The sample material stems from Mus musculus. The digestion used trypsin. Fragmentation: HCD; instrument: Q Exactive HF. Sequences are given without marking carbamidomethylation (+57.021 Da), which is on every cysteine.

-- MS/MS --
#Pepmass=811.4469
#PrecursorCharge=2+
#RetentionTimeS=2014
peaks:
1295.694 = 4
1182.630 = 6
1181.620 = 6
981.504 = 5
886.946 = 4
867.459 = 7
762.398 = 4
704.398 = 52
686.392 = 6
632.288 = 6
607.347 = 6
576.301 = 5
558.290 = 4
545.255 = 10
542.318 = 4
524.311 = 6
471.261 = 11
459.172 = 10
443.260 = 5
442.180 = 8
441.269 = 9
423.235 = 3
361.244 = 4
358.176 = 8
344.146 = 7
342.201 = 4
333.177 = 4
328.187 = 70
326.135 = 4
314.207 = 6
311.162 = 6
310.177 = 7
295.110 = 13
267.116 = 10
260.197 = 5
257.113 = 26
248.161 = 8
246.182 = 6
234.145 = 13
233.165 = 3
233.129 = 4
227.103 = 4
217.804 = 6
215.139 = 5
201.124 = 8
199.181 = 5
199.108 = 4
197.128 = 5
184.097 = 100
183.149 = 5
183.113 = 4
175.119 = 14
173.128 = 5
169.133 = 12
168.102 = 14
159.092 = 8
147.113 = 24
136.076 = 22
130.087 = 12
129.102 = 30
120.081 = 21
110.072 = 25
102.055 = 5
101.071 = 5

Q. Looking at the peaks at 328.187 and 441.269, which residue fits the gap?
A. With a residue mass of 113.084, leucine or isoleucine (L/I) matches the gap of 113.082.

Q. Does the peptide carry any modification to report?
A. Yes. Mods: succinylation on K2.

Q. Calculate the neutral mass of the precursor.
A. That works out to 1620.879 Da: (m/z − 1.00728) × 2.

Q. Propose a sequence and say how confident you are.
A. {"VK[Succinyl]ITVNYPPYISK": "very strong, 99%"}

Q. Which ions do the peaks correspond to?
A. 328.187 [b2] | 704.398 [y6] | 129.102 [y1-H2O] | 147.113 [y1] | 136.076 [immonium Y] | 234.145 [y2] | 130.087 [y1-NH3] | 471.261 [int PPYI] | 441.269 [b3] | 358.176 [int YPP] | 310.177 [b2-H2O] | 867.459 [y7] | 314.207 [int ITV] | 1182.630 [y10 iso1] | 524.311 [b4-H2O] | 607.347 [y5] | 686.392 [y6-H2O] | 311.162 [b2-NH3] | 1181.620 [y10] | 981.504 [y8] | 558.290 [int PPYIS] | 542.318 [b4]